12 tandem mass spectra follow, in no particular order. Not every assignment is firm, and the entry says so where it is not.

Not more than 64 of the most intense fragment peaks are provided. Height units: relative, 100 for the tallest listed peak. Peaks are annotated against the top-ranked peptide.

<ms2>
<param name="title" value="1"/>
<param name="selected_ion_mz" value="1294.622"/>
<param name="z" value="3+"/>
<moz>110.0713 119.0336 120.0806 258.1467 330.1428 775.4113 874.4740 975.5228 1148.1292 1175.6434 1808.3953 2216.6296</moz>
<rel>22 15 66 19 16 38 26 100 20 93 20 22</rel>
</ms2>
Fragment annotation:
y(7) 775.4113
y(8) 874.4740
y(9) 975.5228
y(11) 1175.6434
b(3) 258.1467
internal SQN 330.1428
imm. F 120.0806
What it could be: {"ISGIFSATSQADFDEAFDDFISQNVSITVNGQSLTR at M+1": "40%", "ISGIFSATSQADFDEAFDDFISQN(deam)VSITVNGQSLTR": "10%"}

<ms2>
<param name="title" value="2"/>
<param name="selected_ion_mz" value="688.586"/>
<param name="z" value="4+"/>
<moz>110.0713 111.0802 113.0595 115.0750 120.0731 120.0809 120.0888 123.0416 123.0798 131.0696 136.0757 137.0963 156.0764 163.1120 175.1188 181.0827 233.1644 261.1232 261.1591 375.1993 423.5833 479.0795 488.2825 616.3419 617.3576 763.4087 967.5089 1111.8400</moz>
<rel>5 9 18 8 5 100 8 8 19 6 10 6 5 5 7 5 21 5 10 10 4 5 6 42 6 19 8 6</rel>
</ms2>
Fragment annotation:
y(1) 175.1188
y(3) 375.1993
y(4) 488.2825
y(6) 616.3419
y(7) 763.4087
b(2) 261.1591
a(2) 233.1644
internal PY 261.1232
imm. F 120.0809
imm. Y 136.0757
What it could be: {"FLLDPYSGIQGM(ox)SATGEGFFGALAER at M+1": "85%"}

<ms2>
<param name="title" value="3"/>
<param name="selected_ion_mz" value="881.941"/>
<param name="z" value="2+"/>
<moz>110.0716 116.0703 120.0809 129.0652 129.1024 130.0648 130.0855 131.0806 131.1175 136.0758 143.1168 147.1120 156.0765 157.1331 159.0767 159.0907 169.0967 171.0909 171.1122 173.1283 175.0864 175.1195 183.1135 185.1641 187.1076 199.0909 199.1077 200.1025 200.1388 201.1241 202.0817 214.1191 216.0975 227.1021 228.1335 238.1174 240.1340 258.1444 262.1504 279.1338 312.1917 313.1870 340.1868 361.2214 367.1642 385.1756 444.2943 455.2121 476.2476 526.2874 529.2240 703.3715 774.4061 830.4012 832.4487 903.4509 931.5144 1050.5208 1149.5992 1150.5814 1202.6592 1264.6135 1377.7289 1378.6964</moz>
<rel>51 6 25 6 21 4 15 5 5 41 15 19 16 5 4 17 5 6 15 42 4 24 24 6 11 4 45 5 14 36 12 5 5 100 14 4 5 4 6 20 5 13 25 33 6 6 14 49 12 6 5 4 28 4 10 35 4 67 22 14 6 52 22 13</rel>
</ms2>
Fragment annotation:
y(1) 175.1195
y(2) 262.1504
y(3) 361.2214
y(4) 476.2476
y(6) 703.3715
y(7) 774.4061
y(8) 903.4509
y(9) 1050.5208
y(10) 1149.5992
y(11) 1264.6135
b(2) 159.0767
b(4) 385.1756
b(3)-H2O 238.1174
b(4)-H2O 367.1642
a(2) 131.0806
a(3) 228.1335
internal PEI 340.1868
internal PEID 455.2121
imm. F 120.0809
What it could be: {"GTPEIDVFEAQVDVSR at M+1": "99%"}

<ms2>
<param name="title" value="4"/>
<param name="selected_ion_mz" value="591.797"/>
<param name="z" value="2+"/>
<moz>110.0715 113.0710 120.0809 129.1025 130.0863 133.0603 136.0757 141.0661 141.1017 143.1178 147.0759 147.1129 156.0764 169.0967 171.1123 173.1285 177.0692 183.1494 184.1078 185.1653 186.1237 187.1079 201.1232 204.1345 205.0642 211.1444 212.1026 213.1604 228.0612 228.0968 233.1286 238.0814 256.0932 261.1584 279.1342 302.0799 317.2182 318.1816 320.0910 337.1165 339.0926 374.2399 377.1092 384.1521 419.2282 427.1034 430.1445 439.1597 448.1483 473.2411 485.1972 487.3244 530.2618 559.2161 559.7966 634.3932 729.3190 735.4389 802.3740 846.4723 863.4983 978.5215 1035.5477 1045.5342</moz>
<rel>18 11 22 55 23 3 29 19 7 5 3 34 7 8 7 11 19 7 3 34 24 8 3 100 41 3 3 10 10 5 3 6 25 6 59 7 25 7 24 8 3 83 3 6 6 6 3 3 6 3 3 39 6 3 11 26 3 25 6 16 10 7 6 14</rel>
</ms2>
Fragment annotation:
y(1) 147.1129
y(2) 204.1345
y(3) 317.2182
y(4) 374.2399
y(5) 487.3244
y(6) 634.3932
y(7) 735.4389
y(8) 863.4983
y(9) 978.5215
y(10) 1035.5477
b(2) 205.0642
b(3) 320.0910
b(4) 448.1483
y(1)-H2O 129.1025
y(1)-NH3 130.0863
y(2)-H2O 186.1237
y(2)-NH3 187.1079
y(8)-NH3 846.4723
b(2)-CH4SO 141.0661
b(3)-CH4SO 256.0932
b(3)-H2O 302.0799
b(4)-CH4SO 384.1521
b(5)-CH4SO 485.1972
b(8)-CH4SO 802.3740
a(2) 177.0692
parent-CH4SO²⁺ 559.7966
internal LG-CO 143.1178
internal LG 171.1123
internal FL 261.1584
internal FLG 318.1816
internal TFLG 419.2282
imm. F 120.0809
What it could be: {"M(ox)GDQTFLGLGK": "75%"}

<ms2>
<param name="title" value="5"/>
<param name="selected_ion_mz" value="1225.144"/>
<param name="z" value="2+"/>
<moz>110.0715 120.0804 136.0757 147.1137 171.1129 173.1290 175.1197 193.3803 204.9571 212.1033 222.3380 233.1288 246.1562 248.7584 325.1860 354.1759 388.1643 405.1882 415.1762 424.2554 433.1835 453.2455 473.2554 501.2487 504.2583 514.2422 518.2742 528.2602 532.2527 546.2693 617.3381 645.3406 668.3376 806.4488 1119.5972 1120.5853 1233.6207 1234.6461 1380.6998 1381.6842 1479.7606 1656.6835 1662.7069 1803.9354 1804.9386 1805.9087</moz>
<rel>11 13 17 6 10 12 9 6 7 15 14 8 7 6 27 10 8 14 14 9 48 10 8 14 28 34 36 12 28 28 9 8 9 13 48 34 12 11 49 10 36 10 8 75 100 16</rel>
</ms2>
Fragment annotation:
y(1) 175.1197
y(2) 246.1562
y(7) 806.4488
y(10) 1119.5972
y(11) 1233.6207
y(12) 1380.6998
y(13) 1479.7606
y(16) 1803.9354
b(2) 171.1129
b(7) 546.2693
b(8) 645.3406
b(7)-H2O 528.2602
a(7) 518.2742
a(8) 617.3381
internal PNI 325.1860
internal VPNI 424.2554
imm. F 120.0804
imm. Y 136.0757
y(16) iso1 1804.9386
What it could be: {"IGGGGGFVPNIVFNPSEQGLVYAR at M+1": "90%"}

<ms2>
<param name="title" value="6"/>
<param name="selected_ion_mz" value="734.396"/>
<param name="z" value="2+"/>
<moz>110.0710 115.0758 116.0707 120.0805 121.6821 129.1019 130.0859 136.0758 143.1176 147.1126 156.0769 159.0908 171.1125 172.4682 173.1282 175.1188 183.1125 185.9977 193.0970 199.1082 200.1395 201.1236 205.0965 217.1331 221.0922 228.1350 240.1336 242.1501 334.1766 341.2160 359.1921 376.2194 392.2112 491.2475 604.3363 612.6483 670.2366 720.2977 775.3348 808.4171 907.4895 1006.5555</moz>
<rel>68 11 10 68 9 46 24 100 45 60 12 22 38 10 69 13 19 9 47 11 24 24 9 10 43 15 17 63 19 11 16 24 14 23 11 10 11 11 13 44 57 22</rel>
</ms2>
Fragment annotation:
y(1) 147.1126
y(3) 376.2194
y(4) 491.2475
y(5) 604.3363
y(7) 808.4171
y(8) 907.4895
y(9) 1006.5555
b(2) 221.0922
b(3) 334.1766
y(1)-H2O 129.1019
y(1)-NH3 130.0859
y(3)-NH3 359.1921
a(2) 193.0970
internal QV-CO 200.1395
internal GF 205.0965
internal QV 228.1350
internal LQ 242.1501
internal LQV 341.2160
imm. F 120.0805
imm. Y 136.0758
What it could be: {"GYLQVVGFIDQTK": "99%"}

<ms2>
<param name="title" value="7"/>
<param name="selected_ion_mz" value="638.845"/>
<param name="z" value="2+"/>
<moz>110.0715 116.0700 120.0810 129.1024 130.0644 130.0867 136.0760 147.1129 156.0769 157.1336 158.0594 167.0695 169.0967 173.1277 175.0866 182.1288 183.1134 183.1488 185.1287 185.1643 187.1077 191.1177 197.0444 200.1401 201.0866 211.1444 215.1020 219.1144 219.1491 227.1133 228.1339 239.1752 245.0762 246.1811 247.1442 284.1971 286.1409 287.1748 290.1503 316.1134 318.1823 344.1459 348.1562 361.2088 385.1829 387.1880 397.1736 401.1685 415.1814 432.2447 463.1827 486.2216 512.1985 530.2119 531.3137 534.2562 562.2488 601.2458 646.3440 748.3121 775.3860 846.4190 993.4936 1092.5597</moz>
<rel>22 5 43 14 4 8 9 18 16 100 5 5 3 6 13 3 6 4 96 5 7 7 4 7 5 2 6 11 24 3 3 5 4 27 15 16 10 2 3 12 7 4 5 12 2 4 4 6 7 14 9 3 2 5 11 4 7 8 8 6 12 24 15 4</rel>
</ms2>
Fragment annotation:
y(1) 147.1129
y(2) 246.1811
y(3) 361.2088
y(4) 432.2447
y(5) 531.3137
y(6) 646.3440
y(7) 775.3860
y(8) 846.4190
y(9) 993.4936
y(10) 1092.5597
b(2) 185.1287
b(3) 284.1971
y(1)-H2O 129.1024
y(1)-NH3 130.0867
a(2) 157.1336
internal DV-CO 187.1077
internal FA-CO 191.1177
internal AE 201.0866
internal DV 215.1020
internal FA 219.1144
internal VF-CO 219.1491
internal ED 245.0762
internal VF 247.1442
internal DVA 286.1409
internal AED 316.1134
internal VFA 318.1823
internal EDV 344.1459
internal FAE 348.1562
internal DVAD 401.1685
internal AEDV 415.1814
internal FAED 463.1827
imm. F 120.0810
What it could be: {"AIVFAEDVADVK": "99%"}

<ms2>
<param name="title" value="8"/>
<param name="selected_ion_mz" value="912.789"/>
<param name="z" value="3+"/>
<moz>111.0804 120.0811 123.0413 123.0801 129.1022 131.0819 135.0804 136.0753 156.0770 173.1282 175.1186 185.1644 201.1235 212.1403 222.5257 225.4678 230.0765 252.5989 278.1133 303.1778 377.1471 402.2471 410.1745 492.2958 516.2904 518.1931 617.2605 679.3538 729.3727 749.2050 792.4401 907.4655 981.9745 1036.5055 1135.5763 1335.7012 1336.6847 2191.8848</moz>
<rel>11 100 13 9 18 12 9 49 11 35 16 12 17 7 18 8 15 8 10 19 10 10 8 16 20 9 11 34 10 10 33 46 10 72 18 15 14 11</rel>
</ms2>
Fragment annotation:
y(1) 175.1186
y(3) 303.1778
y(4) 402.2471
y(5) 516.2904
y(6) 679.3538
y(7) 792.4401
y(8) 907.4655
y(9) 1036.5055
y(10) 1135.5763
y(12) 1335.7012
b(5)-NH3 518.1931
b(6)-NH3 617.2605
a(2) 131.0819
internal SL-CO 173.1282
internal SL 201.1235
internal ND 230.0765
internal NY 278.1133
internal FND 377.1471
imm. F 120.0811
imm. Y 136.0753
What it could be: {"SAFNDVLLDNYFSLVEDLYNVGAR at M+2": "75%", "SAFN(deam)DVLLDNYFSLVEDLYNVGAR at M+1": "10%"}

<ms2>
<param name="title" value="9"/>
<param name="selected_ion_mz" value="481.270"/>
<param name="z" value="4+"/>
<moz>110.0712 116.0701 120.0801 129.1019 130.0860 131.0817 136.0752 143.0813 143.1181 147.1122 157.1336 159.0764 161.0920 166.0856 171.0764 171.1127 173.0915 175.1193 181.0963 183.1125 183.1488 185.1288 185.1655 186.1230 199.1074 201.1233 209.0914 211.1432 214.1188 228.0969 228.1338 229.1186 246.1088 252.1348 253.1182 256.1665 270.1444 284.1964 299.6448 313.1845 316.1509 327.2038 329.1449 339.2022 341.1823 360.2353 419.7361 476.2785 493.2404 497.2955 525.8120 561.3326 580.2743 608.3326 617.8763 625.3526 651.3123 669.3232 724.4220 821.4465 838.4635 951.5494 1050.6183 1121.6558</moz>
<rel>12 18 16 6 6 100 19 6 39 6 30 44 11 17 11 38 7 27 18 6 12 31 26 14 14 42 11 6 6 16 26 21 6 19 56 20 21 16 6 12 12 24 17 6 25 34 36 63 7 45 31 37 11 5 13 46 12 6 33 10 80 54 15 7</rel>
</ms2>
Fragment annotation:
y(1) 175.1193
y(3) 360.2353
y(4) 497.2955
y(5) 625.3526
y(5)²⁺ 313.1845
y(6) 724.4220
y(7) 838.4635
y(7)²⁺ 419.7361
y(8) 951.5494
y(8)²⁺ 476.2785
y(9) 1050.6183
y(9)²⁺ 525.8120
y(10) 1121.6558
y(10)²⁺ 561.3326
y(11)²⁺ 617.8763
b(2) 159.0764
b(3) 246.1088
y(5)-NH3 608.3326
y(7)-NH3 821.4465
b(3)-H2O 228.0969
b(4)-H2O 329.1449
b(8)-H2O 669.3232
a(2) 131.0817
internal AA 143.0813
internal AV-CO 143.1181
internal AL-CO 157.1336
internal AV 171.1127
internal TA 173.0915
internal TP-H2O 181.0963
internal AL 185.1288
internal GK 186.1230
internal TP 199.1074
internal NV 214.1188
internal IN 228.1338
internal PTA-H2O 252.1348
internal AAL 256.1665
internal PTA 270.1444
internal LAV 284.1964
internal VIN 327.2038
internal PTAA 341.1823
imm. H 110.0712
What it could be: {"SASTPTAALAVINVQHGKR at M+1": "99%"}

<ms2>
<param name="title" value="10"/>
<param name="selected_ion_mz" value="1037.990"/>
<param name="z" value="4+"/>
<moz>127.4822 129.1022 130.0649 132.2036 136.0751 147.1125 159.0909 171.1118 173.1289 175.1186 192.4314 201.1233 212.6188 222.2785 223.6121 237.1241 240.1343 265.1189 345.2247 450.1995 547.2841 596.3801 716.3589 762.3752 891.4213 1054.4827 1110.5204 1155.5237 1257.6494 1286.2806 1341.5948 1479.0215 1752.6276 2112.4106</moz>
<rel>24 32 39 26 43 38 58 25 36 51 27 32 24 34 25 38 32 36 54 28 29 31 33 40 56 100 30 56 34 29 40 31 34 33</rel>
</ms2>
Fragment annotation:
y(1) 175.1186
y(3) 345.2247
y(5) 547.2841
y(7) 762.3752
y(8) 891.4213
y(9) 1054.4827
y(10) 1155.5237
b(2) 265.1189
b(4) 450.1995
a(2) 237.1241
internal GL 171.1118
internal LS-CO 173.1289
internal LS 201.1233
imm. Y 136.0751
imm. W 159.0909
What it could be: {"TYANVQQN(deam)VGM(ox)GVQLSDLASVPTTWQWTYESQSDGLR at M+2": "30%", "TYANVQQNVGM(ox)GVQLSDLASVPTTWQWTYESQSDGLR at M+3": "15%", "TYANVQQ(deam)NVGM(ox)GVQLSDLASVPTTWQWTYESQSDGLR at M+2": "10%", "TYANVQ(deam)QNVGM(ox)GVQLSDLASVPTTWQWTYESQSDGLR at M+2": "10%"}

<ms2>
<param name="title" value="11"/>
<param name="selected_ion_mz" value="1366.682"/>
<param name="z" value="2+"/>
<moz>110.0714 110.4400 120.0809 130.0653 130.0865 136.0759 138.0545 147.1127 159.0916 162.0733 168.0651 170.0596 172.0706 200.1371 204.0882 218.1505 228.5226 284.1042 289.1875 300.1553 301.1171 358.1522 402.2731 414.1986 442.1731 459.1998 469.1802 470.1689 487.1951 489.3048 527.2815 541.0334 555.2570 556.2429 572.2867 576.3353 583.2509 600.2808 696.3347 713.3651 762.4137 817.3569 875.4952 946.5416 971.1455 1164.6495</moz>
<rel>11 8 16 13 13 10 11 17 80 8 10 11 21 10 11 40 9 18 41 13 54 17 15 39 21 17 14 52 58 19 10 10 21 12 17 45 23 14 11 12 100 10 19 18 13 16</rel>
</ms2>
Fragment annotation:
y(1) 147.1127
y(2) 218.1505
y(3) 289.1875
y(4) 402.2731
y(5) 489.3048
y(6) 576.3353
y(7) 762.4137
y(8) 875.4952
y(9) 946.5416
y(11) 1164.6495
b(3) 358.1522
b(4) 487.1951
b(5) 600.2808
b(6) 713.3651
y(1)-NH3 130.0865
b(2)-NH3 284.1042
b(4)-H2O 469.1802
b(4)-NH3 470.1689
b(5)-NH3 583.2509
b(6)-NH3 696.3347
a(4) 459.1998
a(5) 572.2867
internal NG 172.0706
internal GEI 300.1553
internal NGE 301.1171
internal NGEI 414.1986
imm. F 120.0809
imm. W 159.0916
What it could be: {"WNGEIIGQGGPTNDQFAAIWSSLAAK at M+1": "95%"}

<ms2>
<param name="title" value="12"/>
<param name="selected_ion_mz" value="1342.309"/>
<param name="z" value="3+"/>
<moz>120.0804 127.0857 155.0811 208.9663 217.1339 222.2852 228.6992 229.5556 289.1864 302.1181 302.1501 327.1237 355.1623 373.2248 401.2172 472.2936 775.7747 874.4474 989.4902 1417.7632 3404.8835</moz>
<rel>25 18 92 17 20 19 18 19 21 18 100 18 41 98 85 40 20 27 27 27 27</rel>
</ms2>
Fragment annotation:
y(3) 289.1864
y(7) 874.4474
b(2) 155.0811
b(3) 302.1501
b(4) 401.2172
a(2) 127.0857
a(4) 373.2248
internal DPAA 355.1623
imm. F 120.0804
What it could be: {"GPFVVYDPNDPAADLYDVDNDDTVITLVDWYHVAAK at M+2": "50%"}

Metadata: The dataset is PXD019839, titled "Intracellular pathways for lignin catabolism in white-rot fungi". Species listed for the study: Trametes versicolor and Gelatoporia subvermispora. Proteins digested with trypsin and analyzed by LC-MS/MS on a Q Exactive instrument. Cleaved with trypsin. Mass spectrometer: Q Exactive.